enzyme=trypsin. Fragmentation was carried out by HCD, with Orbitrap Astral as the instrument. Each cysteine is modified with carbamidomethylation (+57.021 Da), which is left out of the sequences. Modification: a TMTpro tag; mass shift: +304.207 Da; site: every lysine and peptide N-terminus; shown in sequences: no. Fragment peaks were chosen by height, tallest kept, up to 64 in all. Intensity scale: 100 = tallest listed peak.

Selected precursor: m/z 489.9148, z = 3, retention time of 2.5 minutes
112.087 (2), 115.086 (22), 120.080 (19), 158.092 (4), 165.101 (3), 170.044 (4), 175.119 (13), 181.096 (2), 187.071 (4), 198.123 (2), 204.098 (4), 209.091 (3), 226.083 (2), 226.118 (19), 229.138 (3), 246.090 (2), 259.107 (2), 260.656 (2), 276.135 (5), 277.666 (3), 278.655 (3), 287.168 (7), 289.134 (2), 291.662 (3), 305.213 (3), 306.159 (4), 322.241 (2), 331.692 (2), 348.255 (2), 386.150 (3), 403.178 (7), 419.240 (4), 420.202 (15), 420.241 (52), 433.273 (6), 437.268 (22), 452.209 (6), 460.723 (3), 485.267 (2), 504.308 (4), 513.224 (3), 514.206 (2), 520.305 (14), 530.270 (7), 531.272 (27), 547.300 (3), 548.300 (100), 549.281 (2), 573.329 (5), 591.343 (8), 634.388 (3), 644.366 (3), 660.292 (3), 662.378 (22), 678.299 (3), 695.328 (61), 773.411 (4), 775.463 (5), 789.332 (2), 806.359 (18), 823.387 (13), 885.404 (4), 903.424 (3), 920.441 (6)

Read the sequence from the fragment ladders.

Precursor m/z 489.9148 at 3+ works out to 1466.723 Da neutral mass.

From the C-terminus, the y series, with water plus one proton (19.018) as its origin:
y1 175.119: +156.101 = R
y2 306.159: +131.040 = M
y3 420.202: +114.043 = N
y5 695.328: +275.126 = possibly F + Q
y6 823.387: +128.059 = Q
y7 920.441: +97.054 = P
Delta mass, final y ion to intact peptide (MH+): 547.29 = possibly D + Q, or E + N, or G + W, after taking off the terminal +304.21

Beginning at a proton (1.007), read the b ions from the N-terminus:
b1 420.241: +419.234 = D with the terminal +304.21
b2 548.300: +128.059 = Q
b4 773.411: +225.111 = possibly P + Q

Reading, N- to C-terminus: DQPQ{275.126}NMR (unresolved stretches are given as masses).

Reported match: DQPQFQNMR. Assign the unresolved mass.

275.126 Da is FQ, whose residues add up to 275.127.
Peptide mass: 1466.726 Da (calculated).

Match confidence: 0.99
Fragment matches: 112.09 [imm R-NH3], 120.08 [imm F], 158.09 [y1-NH3], 175.12 [y1], 198.12 [int QP-CO], 226.12 [int QP], 246.09 [int NM], 276.14 [int QF], 289.13 [y2-NH3], 305.21 [intact tag], 306.16 [y2], 403.18 [y3-NH3], 420.20 [y3], 420.24 [b1], 452.21 [y7-NH3++], 460.72 [y7++], 520.31 [a2], 531.27 [b2-NH3], 548.30 [b2], 678.30 [y5-NH3], 695.33 [y5], 773.41 [b4], 806.36 [y6-NH3], 823.39 [y6], 920.44 [y7]